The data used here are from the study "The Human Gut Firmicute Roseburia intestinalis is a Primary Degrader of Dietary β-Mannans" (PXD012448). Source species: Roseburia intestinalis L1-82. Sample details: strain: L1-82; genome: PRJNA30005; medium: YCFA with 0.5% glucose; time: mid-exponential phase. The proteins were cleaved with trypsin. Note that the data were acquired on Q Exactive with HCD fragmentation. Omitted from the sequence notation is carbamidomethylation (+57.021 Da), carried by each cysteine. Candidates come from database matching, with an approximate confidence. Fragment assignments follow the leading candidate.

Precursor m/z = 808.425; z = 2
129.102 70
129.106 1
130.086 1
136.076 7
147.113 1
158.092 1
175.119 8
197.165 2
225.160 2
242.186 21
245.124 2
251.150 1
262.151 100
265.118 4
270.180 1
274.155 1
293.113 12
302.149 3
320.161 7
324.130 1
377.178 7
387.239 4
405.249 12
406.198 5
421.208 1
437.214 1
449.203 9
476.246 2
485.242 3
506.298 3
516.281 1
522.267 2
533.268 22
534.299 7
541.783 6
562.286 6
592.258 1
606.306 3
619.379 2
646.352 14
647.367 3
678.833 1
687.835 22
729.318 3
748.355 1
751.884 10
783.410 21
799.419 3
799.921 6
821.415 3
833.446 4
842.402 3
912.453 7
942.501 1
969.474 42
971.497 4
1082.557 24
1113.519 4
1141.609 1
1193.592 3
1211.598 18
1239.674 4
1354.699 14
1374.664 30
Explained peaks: 136.08 (imm. Y), 158.09 (y1-NH3), 175.12 (y1), 225.16 (b2-NH3), 242.19 (b2), 245.12 (y2-NH3), 251.15 (internal HL), 262.15 (y2), 265.12 (internal YE-CO), 270.18 (internal LGV), 293.11 (internal YE), 324.13 (internal GEH), 377.18 (y3), 387.24 (b3-H2O), 405.25 (b3), 406.20 (internal YEL), 421.21 (internal KYE), 437.21 (internal LGEH), 476.25 (y4), 485.24 (y9^2), 516.28 (b4-H2O), 533.27 (y5), 541.78 (y10^2), 562.29 (b10-NH3^2), 606.31 (y11^2), 646.35 (y6), 678.83 (y12-H2O^2), 687.84 (y12^2), 751.88 (y13^2), 783.41 (y7), 799.42 (precursor-H2O^2), 799.92 (precursor-H2O^2 iso1), 833.45 (b7), 912.45 (y8), 969.47 (y9), 1082.56 (y10), 1193.59 (y11-H2O), 1211.60 (y11), 1239.67 (b11), 1354.70 (b12), 1374.66 (y12)
Proposed sequence: LKYELGEHLGVDSR
Conf.: high
Formula: C71H114N20O23
Explained intensity: 78%
Backbone bonds with an ion: 13 of 13
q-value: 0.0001
Precursor neutral mass: 1614.835 Da
Residues the ladder does not order: none